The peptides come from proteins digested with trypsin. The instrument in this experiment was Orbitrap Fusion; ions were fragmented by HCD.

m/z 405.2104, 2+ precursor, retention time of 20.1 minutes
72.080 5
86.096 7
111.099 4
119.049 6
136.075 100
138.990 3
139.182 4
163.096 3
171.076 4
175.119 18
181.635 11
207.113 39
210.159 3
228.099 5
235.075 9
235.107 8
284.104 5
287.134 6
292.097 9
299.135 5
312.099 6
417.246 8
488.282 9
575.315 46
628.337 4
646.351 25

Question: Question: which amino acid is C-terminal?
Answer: Arginine, symbol R.

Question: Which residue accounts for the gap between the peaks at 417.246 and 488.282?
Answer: Delta = 71.036; match: alanine (A) (residue mass 71.037).

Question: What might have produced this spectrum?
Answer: YASAIER (prob. 0.98)

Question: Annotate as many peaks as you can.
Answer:
y1: 175.119
y3: 417.246
y4: 488.282
y5: 575.315
y6: 646.351
b2: 235.107
y2-NH3: 287.134
y6-H2O: 628.337
a2: 207.113
immonium L/I: 86.096
immonium Y: 136.075

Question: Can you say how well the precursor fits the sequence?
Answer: The error is -2.1 ppm, given a calculated m/z of 405.2112.

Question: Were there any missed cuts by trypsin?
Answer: No missed cleavages.

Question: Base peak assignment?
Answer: Ion immonium Y is the peak at m/z 136.075: the immonium ion of tyrosine.

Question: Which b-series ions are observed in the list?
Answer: b2.